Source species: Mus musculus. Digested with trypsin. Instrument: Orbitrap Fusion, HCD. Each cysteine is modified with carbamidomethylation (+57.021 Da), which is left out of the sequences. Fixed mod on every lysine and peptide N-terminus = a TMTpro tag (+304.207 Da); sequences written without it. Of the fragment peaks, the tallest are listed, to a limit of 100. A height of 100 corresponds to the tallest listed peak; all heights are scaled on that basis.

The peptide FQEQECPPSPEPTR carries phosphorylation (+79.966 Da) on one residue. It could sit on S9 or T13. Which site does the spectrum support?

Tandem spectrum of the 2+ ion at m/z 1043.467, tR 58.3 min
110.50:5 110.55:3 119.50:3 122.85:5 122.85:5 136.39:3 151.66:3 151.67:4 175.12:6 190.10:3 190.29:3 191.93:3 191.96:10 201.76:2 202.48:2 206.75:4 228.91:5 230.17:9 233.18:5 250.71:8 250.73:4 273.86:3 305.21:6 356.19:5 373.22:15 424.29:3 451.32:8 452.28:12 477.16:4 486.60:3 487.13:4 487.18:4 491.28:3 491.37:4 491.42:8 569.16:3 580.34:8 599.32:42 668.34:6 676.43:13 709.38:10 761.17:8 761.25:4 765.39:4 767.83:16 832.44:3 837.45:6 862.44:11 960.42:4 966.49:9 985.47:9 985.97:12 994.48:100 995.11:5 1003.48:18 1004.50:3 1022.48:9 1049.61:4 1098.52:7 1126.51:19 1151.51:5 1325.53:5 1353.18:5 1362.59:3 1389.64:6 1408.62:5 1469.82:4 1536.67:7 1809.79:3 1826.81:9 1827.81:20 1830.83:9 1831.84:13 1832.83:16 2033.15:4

Ion evidence (y(3)+ at 373.22 and y(5)+ at 599.32) fits S9, not T13. The modified site is S9, giving FQEQECPPS(+79.97)PEPTR.

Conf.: confident, 99%
Fragment assignments: 175.12 y(1)+, 305.21 cleaved tag, 356.19 y(3)-NH3+, 373.22 y(3)+, 424.29 a(1)+, 452.28 b(1)+, 580.34 b(2)+, 599.32 y(5)+, 668.34 y(6)-H3PO4+, 709.38 b(3)+, 765.39 y(7)-H3PO4+, 837.45 b(4)+, 862.44 y(8)-H3PO4+, 960.42 y(8)+, 966.49 b(5)+, 994.48 prec-H3PO4++, 1022.48 y(9)-H3PO4+, 1098.52 a(6)+, 1126.51 b(6)+, 1151.51 y(10)-H3PO4+, 1389.64 b(9)-H3PO4+, 1408.62 y(12)-H3PO4+, 1536.67 y(13)-H3PO4+